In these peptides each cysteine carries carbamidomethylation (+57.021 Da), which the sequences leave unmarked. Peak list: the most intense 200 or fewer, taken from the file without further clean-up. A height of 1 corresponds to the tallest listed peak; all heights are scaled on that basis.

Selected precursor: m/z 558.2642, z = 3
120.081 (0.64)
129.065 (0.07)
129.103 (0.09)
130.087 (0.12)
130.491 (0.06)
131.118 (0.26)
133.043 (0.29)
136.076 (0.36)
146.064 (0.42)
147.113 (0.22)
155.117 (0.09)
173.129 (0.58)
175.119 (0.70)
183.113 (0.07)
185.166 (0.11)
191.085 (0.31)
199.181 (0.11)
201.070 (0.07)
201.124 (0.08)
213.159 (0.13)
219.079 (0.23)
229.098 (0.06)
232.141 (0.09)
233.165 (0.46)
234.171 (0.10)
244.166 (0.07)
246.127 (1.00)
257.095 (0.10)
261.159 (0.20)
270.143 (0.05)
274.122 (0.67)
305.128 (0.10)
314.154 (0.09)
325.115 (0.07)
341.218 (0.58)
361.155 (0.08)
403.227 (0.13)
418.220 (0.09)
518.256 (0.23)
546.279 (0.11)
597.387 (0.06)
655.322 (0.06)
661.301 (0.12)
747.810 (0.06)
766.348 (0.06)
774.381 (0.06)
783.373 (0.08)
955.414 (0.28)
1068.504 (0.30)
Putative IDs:
#1 MSICILGDQHDIDR	99%
Formula: C68H113N21O24S2
Precursor mass error: -0.1 ppm
Explained intensity: 28%
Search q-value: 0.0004
Protein: Ribosomal protein (SMACR_06705, A0A8S8ZX73)
Organism: Sordaria macrospora
Termini: one end was not made by the enzyme
Ion assignments: imm C(cam) (133.043), y1 (175.119), a2 (191.085), b2-H2O (201.070), b2 (219.079), b3-H2O (314.154), internal SIC (361.155), y3 (403.227), y4 (518.256), y5 (655.322), y6-NH3 (766.348), y6 (783.373), y8 (955.414), y9 (1068.504)

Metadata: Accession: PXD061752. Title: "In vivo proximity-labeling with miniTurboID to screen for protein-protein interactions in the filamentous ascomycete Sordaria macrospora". The biological source of the sample is Sordaria macrospora. Conditions of this sample: material: mycelium, biotin affinity-enriched proteins; medium: Biomalt maize medium. Proteolysis was carried out with trypsin. The peptides were measured on Q Exactive HF. Multiply charged fragments may be listed at their singly charged m/z, since the data were charge-deconvoluted.